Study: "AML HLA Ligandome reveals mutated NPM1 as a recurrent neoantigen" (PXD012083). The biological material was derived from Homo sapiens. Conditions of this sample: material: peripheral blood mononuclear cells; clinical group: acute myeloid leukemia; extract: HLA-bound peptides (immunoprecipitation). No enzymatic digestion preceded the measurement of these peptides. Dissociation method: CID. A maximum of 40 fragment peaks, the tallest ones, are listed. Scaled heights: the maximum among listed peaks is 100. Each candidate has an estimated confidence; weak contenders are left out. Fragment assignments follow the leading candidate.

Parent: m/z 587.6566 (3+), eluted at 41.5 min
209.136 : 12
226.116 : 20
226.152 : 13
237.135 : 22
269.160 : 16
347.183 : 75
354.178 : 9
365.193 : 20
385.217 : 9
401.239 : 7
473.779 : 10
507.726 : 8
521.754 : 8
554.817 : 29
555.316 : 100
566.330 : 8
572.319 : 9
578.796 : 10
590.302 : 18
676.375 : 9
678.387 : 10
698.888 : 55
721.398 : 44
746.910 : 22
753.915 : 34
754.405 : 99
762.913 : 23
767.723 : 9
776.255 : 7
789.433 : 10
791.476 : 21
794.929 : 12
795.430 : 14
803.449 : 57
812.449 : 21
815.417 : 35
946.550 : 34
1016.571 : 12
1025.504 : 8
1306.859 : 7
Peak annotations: 269.160 -> y2 +LH, 721.398 -> y6, 946.550 -> y8 +PK, 473.779 -> y8^2, 698.888 -> y12^2, 762.913 -> y13^2 +Q, 812.449 -> y14^2 +V, 237.135 -> b2 +HV, 365.193 -> b3 +Q, 590.302 -> b5 +PQ, 815.417 -> b7 +PQ, 746.910 -> b13^2, 803.449 -> b14^2 +L, 754.405 -> y13-NH3^2, 347.183 -> b3-H2O, 794.929 -> b14-NH3^2, 209.136 -> a2, 354.178 -> internal QPQ, 566.330 -> internal PQVQL, 676.375 -> internal PQPQPK, 795.430 -> b14-NH3^2 M+1
Sequence: HVQPQPQPKPQVQLH (confidence 99%)
Modifications: none; Molecular formula: C79H125N25O21; Monoisotopic mass: 1759.9482 Da; Precursor error: -0.1 ppm; Explained intensity: 65%; Backbone bonds with an ion: 8 of 14; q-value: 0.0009